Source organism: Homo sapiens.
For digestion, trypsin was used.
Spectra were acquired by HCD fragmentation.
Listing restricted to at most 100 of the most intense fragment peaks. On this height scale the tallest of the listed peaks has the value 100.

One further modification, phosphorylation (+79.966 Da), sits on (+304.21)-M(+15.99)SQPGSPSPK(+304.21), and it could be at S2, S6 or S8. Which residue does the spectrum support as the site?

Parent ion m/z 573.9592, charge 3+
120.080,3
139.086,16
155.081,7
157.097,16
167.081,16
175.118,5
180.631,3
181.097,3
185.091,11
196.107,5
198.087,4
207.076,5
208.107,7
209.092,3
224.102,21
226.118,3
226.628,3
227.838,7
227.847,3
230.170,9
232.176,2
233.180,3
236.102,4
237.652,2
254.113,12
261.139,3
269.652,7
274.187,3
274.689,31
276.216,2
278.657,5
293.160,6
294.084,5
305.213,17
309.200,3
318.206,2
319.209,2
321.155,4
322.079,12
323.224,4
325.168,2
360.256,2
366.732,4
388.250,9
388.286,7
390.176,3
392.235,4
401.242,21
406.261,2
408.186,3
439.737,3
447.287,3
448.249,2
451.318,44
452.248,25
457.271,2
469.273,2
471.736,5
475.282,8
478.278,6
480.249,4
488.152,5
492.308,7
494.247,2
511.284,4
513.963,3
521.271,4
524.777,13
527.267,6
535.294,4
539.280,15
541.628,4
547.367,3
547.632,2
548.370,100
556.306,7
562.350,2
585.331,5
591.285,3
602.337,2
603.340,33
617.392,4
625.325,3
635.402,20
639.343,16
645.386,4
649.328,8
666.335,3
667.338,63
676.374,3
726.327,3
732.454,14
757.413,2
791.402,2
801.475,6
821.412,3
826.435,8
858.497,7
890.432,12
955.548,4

S6 is the site: (+304.21)-M(+15.99)SQPGS(+79.97)PSPK(+304.21). For y4++ at 366.732, y3 at 635.402 and y4 at 732.454, S6 gives a match and placement on S8 gives none. Take y7++ at 527.267, b2 at 539.280 and b3 at 667.338: this evidence fits S6 and not S2.

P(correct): 99%
Annotated peaks: y1 +K(+304.21) (451.318), y2 +P (548.370), y2++ (274.689), y3 +S (635.402), y3++ (318.206), y4 +P (732.454), y4++ (366.732), y7++ +PGS(+79.97) (527.267), b1 +(+304.21)-M(+15.99) (452.248), b2 +S (539.280), b3 +Q (667.338), b5 +PG (821.412), y3-H2O (617.392), y3-H2O++ (309.200), y5-H3PO4 (801.475), y5-H3PO4++ (401.242), y6-H3PO4 (858.497), y7-H3PO4 (955.548), y7-H3PO4++ (478.278), b2-CH4SO (475.282), b2-H2O (521.271), b3-CH4SO (603.340), b3-H2O (649.328), b5-CH4SO (757.413), b6-H3PO4 (890.432), a2 (511.284), a3 (639.343), int. PG (155.081), int. PS-CO (157.097), int. PS-H2O (167.081), int. PS (185.091), int. QP (226.118), int. PGS(+79.97) (322.079), tag ion (305.213)